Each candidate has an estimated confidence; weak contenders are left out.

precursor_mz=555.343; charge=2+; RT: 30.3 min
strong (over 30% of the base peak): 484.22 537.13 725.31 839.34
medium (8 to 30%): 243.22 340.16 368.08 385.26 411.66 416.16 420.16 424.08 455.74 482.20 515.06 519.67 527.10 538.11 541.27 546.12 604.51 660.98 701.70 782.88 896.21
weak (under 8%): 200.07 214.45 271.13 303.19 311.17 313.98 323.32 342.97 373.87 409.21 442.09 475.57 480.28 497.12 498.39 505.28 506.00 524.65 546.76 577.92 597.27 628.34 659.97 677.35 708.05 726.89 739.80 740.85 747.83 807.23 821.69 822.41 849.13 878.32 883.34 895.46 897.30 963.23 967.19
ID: AAGANPIVLRK - 0.99
Elemental formula: C49H88N16O13
Calculated mass: 1108.6717 Da
Matched intensity: 51%
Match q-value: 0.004
Measured neutral mass: 1108.671 Da
Termini: one end was not made by the enzyme
Stretches of unproven order: R10-K11
Matched peaks: 303.19: y(2), 416.16: y(3), 515.06: y(4), 628.34: y(5), 725.31: y(6), 839.34: y(7), 420.16: y(7)++, 455.74: y(8)++, 484.22: y(9)++, 519.67: y(10)++, 200.07: b(3), 271.13: b(4), 385.26: b(5), 807.23: b(9), 497.12: y(4)-H2O, 822.41: y(7)-NH3, 368.08: b(5)-NH3, 677.35: b(8)-NH3, 482.20: b(6) or b(10)++, 546.12: p-H2O++

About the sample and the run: Digestion enzyme: trypsin. Measured on Orbitrap Fusion Lumos (CID). Expect fragment mass errors of up to 0.5 m/z.